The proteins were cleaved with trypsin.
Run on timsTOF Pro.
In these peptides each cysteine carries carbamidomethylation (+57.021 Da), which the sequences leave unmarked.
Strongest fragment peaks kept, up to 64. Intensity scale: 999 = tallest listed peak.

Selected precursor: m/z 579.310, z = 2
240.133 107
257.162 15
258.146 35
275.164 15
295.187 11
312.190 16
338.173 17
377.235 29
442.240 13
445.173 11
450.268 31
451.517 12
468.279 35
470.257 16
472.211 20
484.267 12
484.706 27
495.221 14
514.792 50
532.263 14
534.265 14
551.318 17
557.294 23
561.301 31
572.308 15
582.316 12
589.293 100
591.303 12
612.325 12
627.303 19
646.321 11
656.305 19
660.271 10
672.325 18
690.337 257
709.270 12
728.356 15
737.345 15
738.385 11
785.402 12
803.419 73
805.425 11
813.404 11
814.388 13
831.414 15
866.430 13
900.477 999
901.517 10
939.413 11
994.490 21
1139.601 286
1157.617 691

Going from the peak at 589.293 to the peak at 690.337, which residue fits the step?
Observed 101.044, residue mass 101.048, matched to threonine (T).

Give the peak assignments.
ion	m/z
y4	532.263
y5	589.293
y6	690.337
y7	803.419
y8	900.477
y9++	514.792
b2	258.146
b4	468.279
y2-H2O	257.162
y6-H2O	672.325
y7-H2O	785.402
b2-H2O	240.133
b3-NH3	338.173
b4-H2O	450.268
b5-H2O	551.318
b8-NH3	866.430
b9-NH3	994.490
precursor	1157.617
internal PLT	312.190

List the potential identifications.
EKPLTGEQQK
Confidence: 0.99